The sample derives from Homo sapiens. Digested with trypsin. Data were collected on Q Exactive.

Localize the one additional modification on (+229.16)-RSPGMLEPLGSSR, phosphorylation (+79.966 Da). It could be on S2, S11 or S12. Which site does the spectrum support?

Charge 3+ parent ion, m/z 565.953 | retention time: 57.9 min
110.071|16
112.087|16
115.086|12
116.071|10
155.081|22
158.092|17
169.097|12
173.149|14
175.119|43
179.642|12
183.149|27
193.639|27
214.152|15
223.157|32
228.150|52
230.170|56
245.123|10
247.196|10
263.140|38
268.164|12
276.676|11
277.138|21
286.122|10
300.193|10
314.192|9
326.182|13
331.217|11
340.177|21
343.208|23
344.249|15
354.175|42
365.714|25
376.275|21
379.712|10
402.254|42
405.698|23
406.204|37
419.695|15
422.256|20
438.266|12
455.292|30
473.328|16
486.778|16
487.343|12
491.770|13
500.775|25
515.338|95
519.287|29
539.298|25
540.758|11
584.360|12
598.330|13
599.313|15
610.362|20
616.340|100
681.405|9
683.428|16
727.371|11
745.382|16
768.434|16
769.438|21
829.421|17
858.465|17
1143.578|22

The site is S2, and the peptide is written (+229.16)-RS(+79.97)PGMLEPLGSSR. The signal assigned to b4++ at 354.175, y4 at 406.204 and y6 at 616.340 is compatible with S2 and not with S11. The assignment to S2 agrees with b4++ at 354.175, y4 at 406.204 and y6 at 616.340, while the assignment to S12 does not.

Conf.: 99%
Ion assignments: y1 (175.12), y4 (406.20), y5 (519.29), y6 (616.34), y7 (745.38), y8 (858.47), y11 (1143.58), b1++ (193.64), b2++ (277.14), b4++ (354.18), b5++ (419.70), b7++ (540.76), y1-NH3 (158.09), y2-NH3 (245.12), y6-H2O (598.33), y6-NH3 (599.31), y7-H2O (727.37), b2-H3PO4 (455.29), b2-H3PO4++ (228.15), b3-H3PO4++ (276.68), b7-H3PO4++ (491.77), internal PLG (268.16), internal PGM (286.12), imm. R-NH3 (112.09), tag ion (230.17)